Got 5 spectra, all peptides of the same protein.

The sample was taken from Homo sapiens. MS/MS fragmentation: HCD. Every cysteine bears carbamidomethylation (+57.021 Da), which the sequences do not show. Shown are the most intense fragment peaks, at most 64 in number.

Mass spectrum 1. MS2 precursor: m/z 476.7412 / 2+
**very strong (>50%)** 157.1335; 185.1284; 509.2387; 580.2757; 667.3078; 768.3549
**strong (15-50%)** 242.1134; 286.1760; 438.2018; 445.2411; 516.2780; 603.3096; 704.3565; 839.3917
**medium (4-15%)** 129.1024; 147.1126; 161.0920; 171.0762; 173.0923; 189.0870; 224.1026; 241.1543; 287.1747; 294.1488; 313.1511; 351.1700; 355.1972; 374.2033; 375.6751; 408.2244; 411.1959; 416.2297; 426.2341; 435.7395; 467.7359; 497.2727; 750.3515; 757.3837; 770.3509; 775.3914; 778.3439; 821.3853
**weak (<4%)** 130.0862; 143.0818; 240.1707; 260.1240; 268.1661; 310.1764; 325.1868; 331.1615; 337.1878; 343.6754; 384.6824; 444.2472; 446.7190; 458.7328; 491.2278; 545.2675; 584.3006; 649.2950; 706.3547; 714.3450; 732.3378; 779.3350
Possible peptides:
#1 LATSAASGM(+15.99)K, probability 99%
Annotation:
129.1024: y1-H2O
130.0862: y1-NH3
143.0818: int AA
147.1126: y1
157.1335: a2
161.0920: int TS-CO
171.0762: int TS-H2O
173.0923: int AT
185.1284: b2
189.0870: int TS
242.1134: int ATS-H2O
260.1240: int ATS
268.1661: b3-H2O
286.1760: b3
294.1488: y2
331.1615: int ATSA
351.1700: y3
355.1972: b4-H2O
374.2033: y4-CH4SO
375.6751: y8-H2O²⁺
384.6824: y8²⁺
411.1959: y9-H2O²⁺
426.2341: b5-H2O
438.2018: y4
444.2472: b5
445.2411: y5-CH4SO
467.7359: p-H2O²⁺
491.2278: y5-H2O
497.2727: b6-H2O
509.2387: y5
516.2780: y6-CH4SO
580.2757: y6
584.3006: b7-H2O
603.3096: y7-CH4SO
649.2950: y7-H2O
667.3078: y7
704.3565: y8-CH4SO
750.3515: y8-H2O
768.3549: y8
775.3914: y9-CH4SO
821.3853: y9-H2O
839.3917: y9

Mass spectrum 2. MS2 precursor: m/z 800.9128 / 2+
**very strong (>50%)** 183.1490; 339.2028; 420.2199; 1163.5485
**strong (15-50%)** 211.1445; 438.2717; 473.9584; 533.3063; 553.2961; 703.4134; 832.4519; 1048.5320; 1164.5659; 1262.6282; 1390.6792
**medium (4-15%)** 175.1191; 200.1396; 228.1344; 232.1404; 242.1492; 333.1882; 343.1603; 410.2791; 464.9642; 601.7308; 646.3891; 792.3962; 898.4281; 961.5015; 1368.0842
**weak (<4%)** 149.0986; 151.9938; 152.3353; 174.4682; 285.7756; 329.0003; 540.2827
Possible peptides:
#1 PIQVDSEEGLLSTGR, probability 99%
Annotation:
175.1191: y1
183.1490: a2
200.1396: int QV-CO
211.1445: b2
228.1344: int QV
232.1404: y2
242.1492: int IQ
333.1882: y3
339.2028: b3
343.1603: int QVD
410.2791: a4
420.2199: y4
438.2717: b4
533.3063: y5
553.2961: b5
646.3891: y6
703.4134: y7
792.3962: p-NH3²⁺
832.4519: y8
898.4281: b8
961.5015: y9
1048.5320: y10
1163.5485: y11
1164.5659: b11-NH3
1262.6282: y12
1390.6792: y13

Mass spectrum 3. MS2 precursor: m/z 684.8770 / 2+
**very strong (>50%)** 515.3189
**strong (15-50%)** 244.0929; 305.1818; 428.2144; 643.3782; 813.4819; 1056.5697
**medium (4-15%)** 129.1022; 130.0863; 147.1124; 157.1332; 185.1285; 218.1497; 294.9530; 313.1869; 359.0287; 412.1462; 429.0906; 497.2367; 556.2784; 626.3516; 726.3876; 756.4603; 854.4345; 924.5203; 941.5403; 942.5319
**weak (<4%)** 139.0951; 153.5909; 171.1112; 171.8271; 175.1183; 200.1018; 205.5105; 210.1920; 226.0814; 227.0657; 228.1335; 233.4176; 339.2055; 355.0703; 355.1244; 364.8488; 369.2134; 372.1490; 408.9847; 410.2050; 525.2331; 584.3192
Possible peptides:
#1 LAQDQGLQPLSAK, probability 99%
Annotation:
129.1022: y1-H2O
130.0863: y1-NH3
147.1124: y1
157.1332: a2
171.1112: int GL
185.1285: b2
200.1018: int AQ
218.1497: y2
244.0929: int QD
305.1818: y3
313.1869: b3
339.2055: int LQP
369.2134: int PLSA
372.1490: int QDQ
410.2050: b4-H2O
428.2144: b4
515.3189: y5
626.3516: y6-NH3
643.3782: y6
756.4603: y7
813.4819: y8
854.4345: b8
924.5203: y9-NH3
941.5403: y9
1056.5697: y10

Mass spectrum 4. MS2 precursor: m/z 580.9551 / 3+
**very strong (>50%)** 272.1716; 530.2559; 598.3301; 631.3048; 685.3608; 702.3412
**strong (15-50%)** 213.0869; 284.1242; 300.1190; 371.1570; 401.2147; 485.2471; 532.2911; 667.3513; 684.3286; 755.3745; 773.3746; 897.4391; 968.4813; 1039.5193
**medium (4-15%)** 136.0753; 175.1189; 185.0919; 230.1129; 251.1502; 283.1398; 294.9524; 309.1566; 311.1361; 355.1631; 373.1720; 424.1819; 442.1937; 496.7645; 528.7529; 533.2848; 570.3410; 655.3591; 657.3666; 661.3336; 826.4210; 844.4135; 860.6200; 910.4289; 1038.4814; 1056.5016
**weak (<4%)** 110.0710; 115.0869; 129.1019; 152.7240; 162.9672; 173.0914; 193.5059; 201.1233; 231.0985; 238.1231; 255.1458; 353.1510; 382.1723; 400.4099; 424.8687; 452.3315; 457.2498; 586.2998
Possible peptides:
#1 RDNVISPDAAATEEPR, probability 99%
Annotation:
173.0914: int AT
175.1189: y1
185.0919: int SP
201.1233: int IS
213.0869: int PD
231.0985: int TE
255.1458: y2-NH3
272.1716: y2
284.1242: int PDA
300.1190: int SPD
355.1631: int PDAA
371.1570: int SPDA
373.1720: int AATE
401.2147: y3
457.2498: a4
485.2471: b4
528.7529: y10²⁺
530.2559: y4
598.3301: b5
631.3048: y5
657.3666: a6
667.3513: b6-H2O
684.3286: y6-H2O
685.3608: b6
702.3412: y6
755.3745: y7-H2O
773.3746: y7
844.4135: y8
897.4391: b8
968.4813: b9
1038.4814: y10-H2O
1039.5193: b10
1056.5016: y10

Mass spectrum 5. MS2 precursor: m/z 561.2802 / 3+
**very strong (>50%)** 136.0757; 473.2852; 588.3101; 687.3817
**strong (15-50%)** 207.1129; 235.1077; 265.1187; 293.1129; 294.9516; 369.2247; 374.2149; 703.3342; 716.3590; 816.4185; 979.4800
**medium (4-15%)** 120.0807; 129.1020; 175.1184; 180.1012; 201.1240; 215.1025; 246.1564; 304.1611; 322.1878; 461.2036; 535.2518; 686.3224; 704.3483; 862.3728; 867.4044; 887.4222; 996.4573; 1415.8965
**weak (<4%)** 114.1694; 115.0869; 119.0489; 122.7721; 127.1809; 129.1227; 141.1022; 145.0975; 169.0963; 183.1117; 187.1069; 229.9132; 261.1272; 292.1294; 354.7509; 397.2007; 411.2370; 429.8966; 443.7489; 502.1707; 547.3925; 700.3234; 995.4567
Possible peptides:
#1 YEKNPAYEVDVQAR, probability 90%
Annotation:
136.0757: imm. Y
141.1022: int PA-CO
169.0963: int PA
175.1184: y1
187.1069: int VD-CO
207.1129: int AY-CO
215.1025: int VD
235.1077: int AY
246.1564: y2
265.1187: a2
293.1129: b2
374.2149: y3
411.2370: int KNPA
461.2036: int PAYE
473.2852: y4
535.2518: b4
588.3101: y5
686.3224: b6-NH3
687.3817: y6
703.3342: b6
816.4185: y7
979.4800: y8
995.4567: b8

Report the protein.
Protocadherin-12 (PCDH12, Q9NPG4).

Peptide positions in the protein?
PIQVDSEEGLLSTGR (76-90), YEKNPAYEVDVQAR (312-325), LAQDQGLQPLSAK (431-443), RDNVISPDAAATEEPR (1070-1085), LATSAASGMK (1150-1159).

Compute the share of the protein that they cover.
Coverage by residue: 68 of 1184 (6%).